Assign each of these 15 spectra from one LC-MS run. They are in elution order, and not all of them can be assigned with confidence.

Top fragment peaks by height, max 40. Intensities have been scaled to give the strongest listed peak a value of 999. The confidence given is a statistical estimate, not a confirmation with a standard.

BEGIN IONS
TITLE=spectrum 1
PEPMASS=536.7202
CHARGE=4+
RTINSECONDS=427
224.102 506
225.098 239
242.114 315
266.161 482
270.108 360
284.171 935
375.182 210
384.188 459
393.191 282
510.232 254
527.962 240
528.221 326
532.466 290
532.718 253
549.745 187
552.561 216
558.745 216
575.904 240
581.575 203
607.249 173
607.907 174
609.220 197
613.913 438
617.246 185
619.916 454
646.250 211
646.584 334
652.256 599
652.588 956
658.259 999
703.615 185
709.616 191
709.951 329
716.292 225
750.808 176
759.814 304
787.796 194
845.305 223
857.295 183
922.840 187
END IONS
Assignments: y2 +HK at 284.17 | y6++ at 393.19 | y9++ +SED at 558.75 | y12++ +AED at 716.29 | y13++ +S at 759.81 | y14+++ +H at 552.56 | y15+++ +S at 581.58 | y16+++ +D at 619.92 | y17+++ +D at 658.26 | y2-H2O at 266.16 | y4-H2O at 510.23 | y6-H2O++ at 384.19 | y9-H2O++ at 549.75 | y10-H2O++ at 607.25 | y13-H2O++ at 750.81 | b2-NH3 at 270.11 | b5-NH3 at 609.22 | parent-NH3++++ at 532.47 | int. SH at 225.10 | parent-NH3++++ M+1 at 532.72
Proposed sequence: (+43.01)-KDDSHSAEDSEDEKEDHK (99%)
PTMs: carbamylation on the N-terminus
Monoisotopic mass: 2142.8574 Da
Explained intensity: 53%
Bonds covered: 9 of 17
Protein: Nuclear ubiquitous casein and cyclin-dependent kinase substrate 1 (NUCKS1, Q9H1E3)

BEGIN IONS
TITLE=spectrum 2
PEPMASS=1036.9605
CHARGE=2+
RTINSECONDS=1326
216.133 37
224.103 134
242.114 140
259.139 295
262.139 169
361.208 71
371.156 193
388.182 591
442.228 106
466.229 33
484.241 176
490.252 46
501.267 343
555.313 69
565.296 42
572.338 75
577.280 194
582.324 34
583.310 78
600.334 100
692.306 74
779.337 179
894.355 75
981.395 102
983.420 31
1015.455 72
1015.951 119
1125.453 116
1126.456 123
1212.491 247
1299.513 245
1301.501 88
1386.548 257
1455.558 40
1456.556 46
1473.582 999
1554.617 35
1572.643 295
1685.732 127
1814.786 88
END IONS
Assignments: y2 +DK at 262.14 | y3 +V at 361.21 | y4 +E at 490.25 | y5 +S at 577.28 | y6 +D at 692.31 | y7 +S at 779.34 | y8 +D at 894.36 | y9 +S at 981.40 | y11 +SG at 1125.45 | y12 +S at 1212.49 | y13 +S at 1299.51 | y14 +S at 1386.55 | y15 +S at 1473.58 | y16 +V at 1572.64 | y17 +L at 1685.73 | y18 +E at 1814.79 | b2 +(+43.01)-SK at 259.14 | b3 +E at 388.18 | b4 +L at 501.27 | b5 +V at 600.33 | y15-H2O at 1455.56 | y15-NH3 at 1456.56 | b2-NH3 at 242.11 | b3-NH3 at 371.16 | b4-NH3 at 484.24 | b5-H2O at 582.32 | b5-NH3 at 583.31 | a5 at 572.34 | y11 M+1 at 1126.46
Proposed sequence: (+43.01)-SKELVSSSSSGSDSDSEVDK (90%) or SK(+43.01)ELVSSSSSGSDSDSEVDK (5%)
PTMs: carbamylation on the N-terminus
Monoisotopic mass: 2071.9029 Da
Explained intensity: 88%
Bonds covered: 16 of 19
Protein: Activated RNA polymerase II transcriptional coactivator p15 (SUB1, P53999)

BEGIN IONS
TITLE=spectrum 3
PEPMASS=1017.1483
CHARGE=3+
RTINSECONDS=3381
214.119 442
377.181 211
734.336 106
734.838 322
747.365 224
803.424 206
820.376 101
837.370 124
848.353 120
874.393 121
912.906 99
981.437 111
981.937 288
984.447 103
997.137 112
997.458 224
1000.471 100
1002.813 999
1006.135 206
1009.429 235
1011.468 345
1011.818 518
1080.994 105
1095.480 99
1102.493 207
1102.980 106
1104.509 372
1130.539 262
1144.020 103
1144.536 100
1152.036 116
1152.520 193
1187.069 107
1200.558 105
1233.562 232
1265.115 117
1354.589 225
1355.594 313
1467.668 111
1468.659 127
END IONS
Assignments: y7 at 803.42 | y10 +GED at 1104.51 | y11 +E at 1233.56 | y13 +PH at 1467.67 | y13++ at 734.34 | y16++ +QDN at 912.91 | y17++ +H at 981.44 | y19++ +K(+43.01)A at 1102.49 | y20++ +V at 1152.04 | b2 +VN at 214.12 | b3 +Y at 377.18 | b6 +EQI at 747.37 | parent-NH3+++ at 1011.47 | y13 M+1 at 1468.66
Proposed sequence: VNYEQIVK(+43.01)AHQDNPHEGEDQVSDQVK (85%) or (+43.01)-VNYEQIVKAHQDNPHEGEDQVSDQVK (5%)
PTMs: carbamylation on K8
Monoisotopic mass: 3048.4173 Da
Explained intensity: 35%
Bonds covered: 10 of 25
Protein: Max-like protein X (MLX, Q9UH92)

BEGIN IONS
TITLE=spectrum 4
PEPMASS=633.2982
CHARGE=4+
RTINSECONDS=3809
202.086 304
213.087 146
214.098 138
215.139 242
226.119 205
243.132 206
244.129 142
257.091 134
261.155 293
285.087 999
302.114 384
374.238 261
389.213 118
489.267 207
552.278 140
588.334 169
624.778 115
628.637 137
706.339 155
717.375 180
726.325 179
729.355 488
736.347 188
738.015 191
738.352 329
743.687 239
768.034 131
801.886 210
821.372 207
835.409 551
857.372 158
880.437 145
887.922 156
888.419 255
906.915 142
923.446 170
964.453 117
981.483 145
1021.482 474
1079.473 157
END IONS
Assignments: y2 +NK at 261.16 | y3 +L at 374.24 | y4 +D at 489.27 | y5 +V at 588.33 | y6 +E at 717.38 | y7 +Y at 880.44 | y8 +T at 981.48 | y15++ at 887.92 | y16++ +A at 923.45 | y19+++ +PDK at 729.36 | y2-NH3 at 244.13 | y8-NH3 at 964.45 | y15++ M+1 at 888.42
Proposed sequence: (+43.01)-WDPDKAGDKPHMQTYEVDLNK (99%)
PTMs: carbamylation on the N-terminus
Monoisotopic mass: 2529.1594 Da
Explained intensity: 29%
Bonds covered: 10 of 20
Protein: Succinate dehydrogenase [ubiquinone] iron-sulfur subunit, mitochondrial (SDHB, P21912)

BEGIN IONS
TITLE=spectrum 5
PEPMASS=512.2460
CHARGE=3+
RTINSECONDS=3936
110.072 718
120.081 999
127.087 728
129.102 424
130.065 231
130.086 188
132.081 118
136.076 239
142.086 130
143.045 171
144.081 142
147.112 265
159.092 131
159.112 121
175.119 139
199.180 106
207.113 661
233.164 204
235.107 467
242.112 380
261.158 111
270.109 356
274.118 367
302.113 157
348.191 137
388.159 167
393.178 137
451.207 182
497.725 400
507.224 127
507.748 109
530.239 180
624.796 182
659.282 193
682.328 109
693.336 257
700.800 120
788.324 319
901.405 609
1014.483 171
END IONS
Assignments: y1 +K at 147.11 | y3 +MD at 393.18 | y4 +H at 530.24 | y5 +E at 659.28 | y6 +E at 788.32 | y7 +L at 901.41 | y7++ at 451.21 | y8 +I at 1014.48 | y8++ at 507.75 | y10++ +SF at 624.80 | y1-H2O at 129.10 | y1-NH3 at 130.09 | b2-NH3 at 270.11 | int. SF-CO at 207.11 | int. FI-CO at 233.16 | int. SF at 235.11 | int. FI at 261.16 | int. SFI at 348.19 | H immonium at 110.07 | F immonium at 120.08
Proposed sequence: (+43.01)-DKSFILEEHMDK (98%)
PTMs: carbamylation on the N-terminus
Monoisotopic mass: 1533.7133 Da
Explained intensity: 60%
Bonds covered: 8 of 11
Protein: 3-hydroxyisobutyryl-CoA hydrolase, mitochondrial (HIBCH, Q6NVY1)

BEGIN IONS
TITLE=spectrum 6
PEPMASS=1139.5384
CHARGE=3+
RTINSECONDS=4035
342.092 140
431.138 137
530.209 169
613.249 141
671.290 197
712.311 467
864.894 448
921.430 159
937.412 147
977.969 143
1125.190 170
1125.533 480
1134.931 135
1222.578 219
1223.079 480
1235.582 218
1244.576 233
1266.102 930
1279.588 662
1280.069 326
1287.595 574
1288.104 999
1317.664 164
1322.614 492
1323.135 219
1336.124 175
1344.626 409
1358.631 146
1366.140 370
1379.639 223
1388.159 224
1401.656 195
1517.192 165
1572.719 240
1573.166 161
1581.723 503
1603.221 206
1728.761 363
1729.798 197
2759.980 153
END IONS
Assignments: y5 at 671.29 | y14 at 1728.76 | y14++ at 864.89 | y15++ +I at 921.43 | y16++ +L at 977.97 | y20++ at 1222.58 | y21++ +S at 1266.10 | y22++ +I at 1322.61 | y23++ +S at 1366.14 | y24++ +A at 1401.66 | y7-H2O at 937.41 | y27-NH3++ at 1572.72 | b22-NH3++ at 1223.08 | int. EDDA at 431.14
Proposed sequence: (+43.01)-IVEDDASISSC(+57.02)NKLITSDKVENFHEEHEK (90%)
PTMs: carbamylation on the N-terminus and carbamidomethylation on C11
Monoisotopic mass: 3415.5838 Da
Explained intensity: 37%
Bonds covered: 9 of 28
Protein: Wings apart-like protein homolog (WAPL, Q7Z5K2)

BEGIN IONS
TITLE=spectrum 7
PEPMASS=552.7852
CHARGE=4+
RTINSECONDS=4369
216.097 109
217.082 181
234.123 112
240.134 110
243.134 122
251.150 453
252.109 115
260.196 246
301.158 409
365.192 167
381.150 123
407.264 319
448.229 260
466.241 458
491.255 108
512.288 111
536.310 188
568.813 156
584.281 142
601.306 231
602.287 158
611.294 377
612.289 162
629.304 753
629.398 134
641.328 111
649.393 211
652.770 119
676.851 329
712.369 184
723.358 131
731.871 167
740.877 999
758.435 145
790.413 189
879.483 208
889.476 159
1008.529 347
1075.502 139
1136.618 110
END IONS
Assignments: y2 +LK at 260.20 | y3 +F at 407.26 | y4 +E at 536.31 | y5 +L at 649.39 | y7 +TE at 879.48 | y8 +E at 1008.53 | y9 +K at 1136.62 | y9++ at 568.81 | y11++ +SE at 676.85 | y12++ +A at 712.37 | y13++ +G at 740.88 | y14++ +V at 790.41 | b2 +LH at 251.15 | b3 +N at 365.19 | b4 +T at 466.24 | b5 +Y at 629.30 | y13-H2O++ at 731.87 | b4-H2O at 448.23 | b5-H2O at 611.29 | a5 at 601.31 | int. NT at 216.10 | int. SE at 217.08 | int. EL at 243.13 | int. HN at 252.11
Proposed sequence: LHNTYVGASEKETELEFLK (99%)
PTMs: none
Monoisotopic mass: 2207.1110 Da
Explained intensity: 74%
Bonds covered: 14 of 18
Protein: Tyrosine-protein phosphatase non-receptor type 13 (PTPN13, Q12923)

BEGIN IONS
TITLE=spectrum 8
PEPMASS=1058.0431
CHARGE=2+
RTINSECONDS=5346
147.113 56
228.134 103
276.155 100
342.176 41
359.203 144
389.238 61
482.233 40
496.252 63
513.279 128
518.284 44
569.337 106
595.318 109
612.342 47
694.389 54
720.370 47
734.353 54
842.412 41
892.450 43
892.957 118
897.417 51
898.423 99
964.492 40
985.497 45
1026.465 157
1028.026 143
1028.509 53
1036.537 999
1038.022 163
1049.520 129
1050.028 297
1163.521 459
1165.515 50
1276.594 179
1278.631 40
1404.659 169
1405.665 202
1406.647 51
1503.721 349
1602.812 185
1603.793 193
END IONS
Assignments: y1 +K at 147.11 | y2 +E at 276.16 | y3 +L at 389.24 | y4 +E at 518.28 | y6 +SE at 734.35 | y7 +Y at 897.42 | y8 +E at 1026.47 | y9 +H at 1163.52 | y10 +L at 1276.59 | y11 +Q at 1404.66 | y12 +V at 1503.72 | y13 +V at 1602.81 | b4 at 513.28 | b5 +V at 612.34 | b4-NH3 at 496.25 | b5-NH3 at 595.32 | b6-NH3 at 694.39 | parent-NH3++ at 1049.52 | int. VQ at 228.13 | parent-NH3++ M+1 at 1050.03 | y11 M+1 at 1405.67
Proposed sequence: (+43.01)-INNKVVQLHEYSEELEK (70%) or INNK(+43.01)VVQLHEYSEELEK (30%)
Protein: Structural maintenance of chromosomes protein 1A (SMC1A, Q14683)

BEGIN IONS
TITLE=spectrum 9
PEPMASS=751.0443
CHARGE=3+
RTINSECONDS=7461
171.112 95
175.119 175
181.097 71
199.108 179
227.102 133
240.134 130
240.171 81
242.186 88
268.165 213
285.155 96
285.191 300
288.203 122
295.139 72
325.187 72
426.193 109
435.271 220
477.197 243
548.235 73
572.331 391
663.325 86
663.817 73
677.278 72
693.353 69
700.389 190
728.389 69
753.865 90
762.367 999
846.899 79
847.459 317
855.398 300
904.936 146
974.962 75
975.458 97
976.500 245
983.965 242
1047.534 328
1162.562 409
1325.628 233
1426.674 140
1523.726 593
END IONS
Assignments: y1 +R at 175.12 | y2 +L at 288.20 | y3 +F at 435.27 | y4 +H at 572.33 | y5 +Q at 700.39 | y6 +F at 847.46 | y7 +E at 976.50 | y8 +A at 1047.53 | y9 +D at 1162.56 | y10 +Y at 1325.63 | y11 +T at 1426.67 | y12 +P at 1523.73 | y12++ at 762.37 | y14++ +GE at 855.40 | y15++ +V at 904.94 | y17++ +GT at 983.97 | b2 +(+43.01)-LK at 285.19 | b7 at 728.39 | y17-H2O++ at 974.96 | y17-NH3++ at 975.46 | b2-NH3 at 268.17 | b3-NH3 at 325.19 | int. PT-CO at 171.11 | int. PT-H2O at 181.10 | int. PT at 199.11 | int. EP at 227.10 | int. PTYD at 477.20 | int. PTYDA at 548.24 | int. PTYDAE at 677.28
Proposed sequence: (+43.01)-LKGTVGEPTYDAEFQHFLR (99%)
PTMs: carbamylation on the N-terminus
Monoisotopic mass: 2250.1069 Da
Explained intensity: 87%
Bonds covered: 15 of 18
Protein: Cytoplasmic dynein 1 heavy chain 1 (DYNC1H1, Q14204)

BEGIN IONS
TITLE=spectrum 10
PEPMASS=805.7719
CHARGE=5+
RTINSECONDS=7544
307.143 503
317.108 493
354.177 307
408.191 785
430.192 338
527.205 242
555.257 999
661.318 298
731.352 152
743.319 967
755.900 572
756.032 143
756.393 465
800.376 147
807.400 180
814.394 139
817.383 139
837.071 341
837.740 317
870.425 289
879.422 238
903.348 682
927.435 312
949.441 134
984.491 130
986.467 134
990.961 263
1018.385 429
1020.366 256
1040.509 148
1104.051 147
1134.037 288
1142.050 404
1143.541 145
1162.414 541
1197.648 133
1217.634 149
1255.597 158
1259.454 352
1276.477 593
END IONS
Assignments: y2 +C(+57.02)K at 307.14 | y3 +T at 408.19 | y4 +F at 555.26 | y6 +GM at 743.32 | y7 +C(+57.02) at 903.35 | y8 +D at 1018.39 | y10 +GS at 1162.41 | y11 +N at 1276.48 | b3 +NSD at 317.11 | b4 +L at 430.19 | b19++ at 1142.05 | b22+++ +PQQ at 879.42 | y11-NH3 at 1259.45 | b5-NH3 at 527.21 | int. PQQ at 354.18
Proposed sequence: NSDLNLLEWTHHSMKPHEIPQQLNGSDC(+57.02)GMFTC(+57.02)K (90%)
PTMs: carbamidomethylation on C28 and carbamidomethylation on C33
Monoisotopic mass: 4023.8124 Da
Explained intensity: 59%
Bonds covered: 12 of 33
Protein: Sentrin-specific protease 2 (SENP2, Q9HC62)

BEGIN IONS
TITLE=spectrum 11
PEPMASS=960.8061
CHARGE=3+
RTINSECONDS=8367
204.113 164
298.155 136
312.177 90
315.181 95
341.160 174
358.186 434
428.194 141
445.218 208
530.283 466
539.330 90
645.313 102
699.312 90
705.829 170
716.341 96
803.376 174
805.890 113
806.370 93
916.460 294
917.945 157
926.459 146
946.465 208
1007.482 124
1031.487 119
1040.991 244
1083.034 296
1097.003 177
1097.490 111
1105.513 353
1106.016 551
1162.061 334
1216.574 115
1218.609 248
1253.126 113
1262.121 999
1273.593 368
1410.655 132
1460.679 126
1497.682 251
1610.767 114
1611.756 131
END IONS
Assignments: y2 +HR at 312.18 | y4 +AF at 530.28 | y5 +D at 645.31 | y6 +A at 716.34 | y7 +S at 803.38 | y8 +L at 916.46 | y9 +D at 1031.49 | y11 +GQ at 1216.57 | y12 +G at 1273.59 | y13 +H at 1410.66 | y13++ at 705.83 | y14 +S at 1497.68 | y15 +L at 1610.77 | y15++ at 805.89 | y17++ +QL at 926.46 | y19++ +ND at 1040.99 | y20++ +E at 1105.51 | y21++ +L at 1162.06 | y22++ +L at 1218.61 | y23++ +S at 1262.12 | b2 +(+43.01)-WK at 358.19 | b3 +S at 445.22 | b19++ at 1083.03 | y6-NH3 at 699.31 | y17-NH3++ at 917.95 | y20-NH3++ at 1097.00 | y23-H2O++ at 1253.13 | b2-NH3 at 341.16 | b3-NH3 at 428.19 | y20++ M+1 at 1106.02
Proposed sequence: (+43.01)-WKSLLENDQLLSHGGQDLSADAFHR (99%)
PTMs: carbamylation on the N-terminus
Monoisotopic mass: 2879.3951 Da
Explained intensity: 85%
Bonds covered: 18 of 24
Protein: Tuftelin-interacting protein 11 (TFIP11, Q9UBB9)

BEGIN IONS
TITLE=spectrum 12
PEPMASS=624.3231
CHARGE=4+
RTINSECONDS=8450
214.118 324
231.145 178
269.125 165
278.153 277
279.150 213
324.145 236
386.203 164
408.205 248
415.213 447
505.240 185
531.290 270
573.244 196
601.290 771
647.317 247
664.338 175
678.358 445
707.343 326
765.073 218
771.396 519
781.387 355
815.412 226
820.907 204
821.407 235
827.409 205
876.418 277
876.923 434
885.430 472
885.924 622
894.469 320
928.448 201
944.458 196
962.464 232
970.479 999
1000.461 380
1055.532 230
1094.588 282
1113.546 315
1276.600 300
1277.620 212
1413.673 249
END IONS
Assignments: y2 +MK at 278.15 | y3 +H at 415.21 | y4 +W at 601.29 | y6 +GL at 771.40 | y6++ at 386.20 | y8 +ND at 1000.46 | y9 +L at 1113.55 | y10 +Y at 1276.60 | y11 +H at 1413.67 | y11++ at 707.34 | y13++ +NI at 820.91 | y14++ +E at 885.43 | y16++ +GI at 970.48 | y16+++ at 647.32 | y18++ +GI at 1055.53 | y14-H2O++ at 876.42 | y14-NH3++ at 876.92 | int. WH at 324.15 | y13++ M+1 at 821.41 | y14++ M+1 at 885.92
Proposed sequence: (+43.01)-VNKGIGIENIHYLNDGLWHMK (98%)
PTMs: carbamylation on the N-terminus
Monoisotopic mass: 2493.2587 Da
Explained intensity: 61%
Bonds covered: 12 of 20

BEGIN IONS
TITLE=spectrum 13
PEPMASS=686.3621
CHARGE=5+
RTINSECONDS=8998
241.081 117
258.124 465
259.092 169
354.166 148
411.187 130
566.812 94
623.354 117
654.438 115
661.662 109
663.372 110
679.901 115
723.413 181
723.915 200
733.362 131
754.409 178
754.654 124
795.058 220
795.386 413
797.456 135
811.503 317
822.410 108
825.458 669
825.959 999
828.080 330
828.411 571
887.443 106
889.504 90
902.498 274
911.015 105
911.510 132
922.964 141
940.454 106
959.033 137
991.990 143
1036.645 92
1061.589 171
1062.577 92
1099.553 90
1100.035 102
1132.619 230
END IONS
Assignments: y9 at 1061.59 | y10 +A at 1132.62 | y10++ at 566.81 | y11++ +L at 623.35 | y12++ +L at 679.90 | y13++ +S at 723.41 | y15++ +GF at 825.46 | y16++ +K at 889.50 | b17++ at 991.99 | b17+++ at 661.66 | y13++ M+1 at 723.92 | y15++ M+1 at 825.96
Proposed sequence: (+43.01)-EELGFRPEYSASQLKGFSLLATEDKEALKK (35%) or EELGFRPEYSASQLK(+43.01)GFSLLATEDKEALKK (25%) or other (40%)

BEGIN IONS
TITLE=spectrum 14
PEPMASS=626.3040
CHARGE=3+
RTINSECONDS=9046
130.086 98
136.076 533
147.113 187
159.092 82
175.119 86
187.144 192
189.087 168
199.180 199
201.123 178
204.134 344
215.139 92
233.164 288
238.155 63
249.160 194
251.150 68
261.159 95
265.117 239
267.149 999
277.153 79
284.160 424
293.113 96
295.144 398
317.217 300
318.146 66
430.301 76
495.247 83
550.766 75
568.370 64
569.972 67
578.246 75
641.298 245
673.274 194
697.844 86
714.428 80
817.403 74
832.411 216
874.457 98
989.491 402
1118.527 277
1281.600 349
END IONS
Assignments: y1 +K at 147.11 | y2 +G at 204.13 | y3 +L at 317.22 | y4 +I at 430.30 | y6 +FH at 714.43 | y7 +C(+57.02) at 874.46 | y8 +N(+0.98) at 989.49 | y8++ at 495.25 | y9 +E at 1118.53 | y10 +Y at 1281.60 | y10++ at 641.30 | y11++ +L at 697.84 | b2 +FF at 295.14 | y1-NH3 at 130.09 | y9-H2O++ at 550.77 | a2 at 267.15 | int. TL-CO at 187.14 | int. ST at 189.09 | int. TL at 215.14 | int. LY-CO at 249.16 | int. HI at 251.15 | int. YE-CO at 265.12 | int. LY at 277.15 | int. YE at 293.11 | Y immonium at 136.08
Proposed sequence: FFSTLYEN(+0.98)C(+57.02)FHILGK (99%)
PTMs: deamidation on N8 and carbamidomethylation on C9
Monoisotopic mass: 1875.8866 Da
Explained intensity: 73%
Bonds covered: 11 of 14
Protein: Exportin-5 (XPO5, Q9HAV4)

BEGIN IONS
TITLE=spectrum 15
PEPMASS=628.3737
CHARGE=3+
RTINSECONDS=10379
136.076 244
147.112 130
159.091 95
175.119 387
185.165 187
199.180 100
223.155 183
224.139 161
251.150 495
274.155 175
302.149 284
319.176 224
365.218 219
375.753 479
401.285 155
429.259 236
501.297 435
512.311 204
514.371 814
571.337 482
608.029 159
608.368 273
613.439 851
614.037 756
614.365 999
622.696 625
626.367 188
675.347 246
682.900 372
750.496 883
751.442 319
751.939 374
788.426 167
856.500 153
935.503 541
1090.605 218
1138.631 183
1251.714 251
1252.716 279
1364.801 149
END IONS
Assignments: y1 +R at 175.12 | y3 +LI at 401.29 | y4 +L at 514.37 | y5 +V at 613.44 | y6 +H at 750.50 | y6++ at 375.75 | y8++ +C(+57.02)I at 512.31 | y9 +D at 1138.63 | y10 +L at 1251.71 | y10++ at 626.37 | y11 +L at 1364.80 | y11++ at 682.90 | y12++ +H at 751.44 | y14++ +PL at 856.50 | y14+++ at 571.34 | b2-H2O at 251.15 | b3-NH3 at 365.22 | b4-H2O at 501.30 | b5-H2O at 614.37 | parent-NH3+++ at 622.70 | y12++ M+1 at 751.94 | y10 M+1 at 1252.72
Proposed sequence: (+43.01)-KPLHLLDC(+57.02)IHVLLIR (99%)
PTMs: carbamylation on the N-terminus and carbamidomethylation on C8
Monoisotopic mass: 1882.0975 Da
Explained intensity: 68%
Bonds covered: 11 of 14
Protein: Nuclear pore complex protein Nup155 (NUP155, O75694)

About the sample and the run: Species sampled: Homo sapiens. Experimental condition: strain: LoVo. Peptides were produced with trypsin as the protease. Fragmentation mode: HCD.